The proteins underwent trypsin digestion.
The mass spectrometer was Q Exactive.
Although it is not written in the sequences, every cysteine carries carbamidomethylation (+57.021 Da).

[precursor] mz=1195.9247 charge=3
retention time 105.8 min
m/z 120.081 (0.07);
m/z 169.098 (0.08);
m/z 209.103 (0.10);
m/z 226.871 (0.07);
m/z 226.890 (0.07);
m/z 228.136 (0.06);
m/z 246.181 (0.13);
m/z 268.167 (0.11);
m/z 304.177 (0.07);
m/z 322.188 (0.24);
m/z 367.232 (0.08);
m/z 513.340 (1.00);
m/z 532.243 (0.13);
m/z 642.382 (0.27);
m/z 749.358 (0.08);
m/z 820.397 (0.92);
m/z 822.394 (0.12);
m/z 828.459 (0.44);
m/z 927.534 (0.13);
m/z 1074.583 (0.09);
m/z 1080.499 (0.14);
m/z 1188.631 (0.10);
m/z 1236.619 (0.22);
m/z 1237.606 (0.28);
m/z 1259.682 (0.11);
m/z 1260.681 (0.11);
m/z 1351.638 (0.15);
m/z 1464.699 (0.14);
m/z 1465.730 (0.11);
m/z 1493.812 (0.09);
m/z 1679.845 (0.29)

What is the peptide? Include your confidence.
- HALPSGEGAPYGVDINTGGIADSFANFVWEPAVVK 99%

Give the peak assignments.
y2: 246.181
y5: 513.340
y6: 642.382
y7: 828.459
y8: 927.534
y9: 1074.583
y10: 1188.631
y11: 1259.682
y15: 1679.845
b2: 209.103
b3: 322.188
b8: 749.358
b9: 820.397
b11: 1080.499
b13: 1236.619
b14: 1351.638
b15: 1464.699
b3-H2O: 304.177
int(AP): 169.098
int(IN): 228.136
int(PAV): 268.167
int(PAVV): 367.232
int(PYGVD): 532.243
Imm-F: 120.081
y11 isotope: 1260.681

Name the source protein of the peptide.
T-complex protein 1 subunit eta (LOC101247034, A0A3Q7GYZ2), residues 471 to 505.

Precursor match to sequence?
Taking 1195.9265 as the calculated m/z, the error equals -1.5 ppm.

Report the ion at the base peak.
m/z 513.340 represents y5, namely the last 5 residues (PAVVK), charge 1+.

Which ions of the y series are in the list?
y2, y5, y6, y7, y8, y9, y10, y11 and y15.